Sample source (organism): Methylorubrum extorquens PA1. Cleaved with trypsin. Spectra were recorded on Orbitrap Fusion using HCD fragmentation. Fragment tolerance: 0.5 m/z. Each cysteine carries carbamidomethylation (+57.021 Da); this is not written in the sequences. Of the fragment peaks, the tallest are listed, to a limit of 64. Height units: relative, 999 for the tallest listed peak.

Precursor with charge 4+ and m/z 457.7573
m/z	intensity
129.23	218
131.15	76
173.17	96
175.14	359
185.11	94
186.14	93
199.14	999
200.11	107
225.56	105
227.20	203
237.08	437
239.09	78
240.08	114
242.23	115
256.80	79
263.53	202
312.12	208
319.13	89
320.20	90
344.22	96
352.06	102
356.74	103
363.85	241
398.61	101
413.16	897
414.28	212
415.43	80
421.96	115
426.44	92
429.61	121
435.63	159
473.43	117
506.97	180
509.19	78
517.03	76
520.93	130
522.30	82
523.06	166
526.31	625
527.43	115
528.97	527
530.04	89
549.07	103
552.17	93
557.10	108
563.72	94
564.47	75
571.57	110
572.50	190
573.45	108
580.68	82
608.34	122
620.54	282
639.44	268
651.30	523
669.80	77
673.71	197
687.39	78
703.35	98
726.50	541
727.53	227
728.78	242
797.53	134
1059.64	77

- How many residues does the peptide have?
  It contains 16 residues.

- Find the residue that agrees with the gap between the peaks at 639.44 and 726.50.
  Difference 87.06, in line with serine (S) (residue mass 87.03).

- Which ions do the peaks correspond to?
  175.14 → y1 +R
312.12 → y2 +H
413.16 → y3 +T
526.31 → y4 +I
639.44 → y5 +L
320.20 → y5(2+)
726.50 → y6 +S
363.85 → y6(2+)
580.68 → y10(2+)
673.71 → y12(2+) +GK
227.20 → b2 +LI
509.19 → y4-NH3
522.30 → b5-H2O
199.14 → a2
552.17 → b15(3+) or b10(2+)
797.53 → y7 or b7-H2O
414.28 → y3 isotope
527.43 → y4 isotope
727.53 → y6 isotope

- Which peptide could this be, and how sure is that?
  LIQQGKFDTASLITHR
ID confidence: 0.99